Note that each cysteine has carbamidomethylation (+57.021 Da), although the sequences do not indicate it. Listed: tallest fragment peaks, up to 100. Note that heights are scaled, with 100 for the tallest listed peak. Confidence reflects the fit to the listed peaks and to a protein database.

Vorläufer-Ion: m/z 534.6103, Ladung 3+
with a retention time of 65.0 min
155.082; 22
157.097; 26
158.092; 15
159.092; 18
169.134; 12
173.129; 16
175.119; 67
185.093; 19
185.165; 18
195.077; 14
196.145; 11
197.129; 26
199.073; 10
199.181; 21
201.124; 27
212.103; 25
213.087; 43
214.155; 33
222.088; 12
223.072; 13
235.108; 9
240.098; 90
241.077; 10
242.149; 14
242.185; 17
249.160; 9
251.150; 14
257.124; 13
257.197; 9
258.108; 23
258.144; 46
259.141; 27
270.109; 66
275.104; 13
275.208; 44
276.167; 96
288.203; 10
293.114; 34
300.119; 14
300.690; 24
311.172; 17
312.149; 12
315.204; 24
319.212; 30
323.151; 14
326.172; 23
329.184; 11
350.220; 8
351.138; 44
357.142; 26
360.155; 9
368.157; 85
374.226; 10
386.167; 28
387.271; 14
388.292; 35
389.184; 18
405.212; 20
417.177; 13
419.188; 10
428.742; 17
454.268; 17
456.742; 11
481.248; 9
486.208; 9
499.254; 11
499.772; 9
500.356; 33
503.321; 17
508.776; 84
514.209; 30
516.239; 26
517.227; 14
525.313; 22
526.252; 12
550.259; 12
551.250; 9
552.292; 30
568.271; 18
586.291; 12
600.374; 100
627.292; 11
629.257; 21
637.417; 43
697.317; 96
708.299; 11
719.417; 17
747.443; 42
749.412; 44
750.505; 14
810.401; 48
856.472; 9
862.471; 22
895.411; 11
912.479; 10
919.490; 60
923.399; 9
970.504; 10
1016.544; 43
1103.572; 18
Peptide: EQQISPGDFPDIKK
Estimated probability: 99%
Lower-ranked matches: -
PTMs: none | Chemical formula: C71H112N18O24 | Calculated monoisotopic mass: 1600.8097 Da | Intensity explained: 40% | Bond coverage: 11 of 13 | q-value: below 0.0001 | Neutral mass: 1600.809 Da | Order not shown by the fragments: E1-Q2
Marked peaks: y5 = 600.374, b2-H2O = 240.098, b3-H2O = 368.157, y9²⁺ = 508.776, int(PGD) = 270.109, y8 = 919.490, y2 = 275.208, y9 = 1016.544, y6 = 747.443, y3 = 388.292, y10²⁺ = 552.292, b3 = 386.167, int(SPGD) = 357.142, y5²⁺ = 300.690, b2 = 258.108, int(PDI) = 326.172, y7 = 862.471, int(PGDFPD) = 629.257, y10 = 1103.572, b5-H2O = 568.271, int(PDIK) = 454.268, int(QIS-H2O) = 311.172, y4 = 503.321, int(PGDF) = 417.177, b5 = 586.291, int(QIS) = 329.184, b4 = 499.254, y6²⁺ = 374.226, y2-H2O = 257.197, int(DFP) = 360.155, y9-H2O²⁺ = 499.772

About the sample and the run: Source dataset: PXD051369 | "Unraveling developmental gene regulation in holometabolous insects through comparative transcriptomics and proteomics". The sample was obtained from Bombyx mori. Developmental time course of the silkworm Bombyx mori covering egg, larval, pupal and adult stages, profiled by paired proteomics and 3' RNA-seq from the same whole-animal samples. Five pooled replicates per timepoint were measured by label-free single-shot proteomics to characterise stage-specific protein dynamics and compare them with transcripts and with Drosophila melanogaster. Conditions of this sample: material: whole animal; time: pupa, day 3 post-pupation; stage: pupa. Digested with trypsin. Acquired on Orbitrap Exploris 480 with HCD.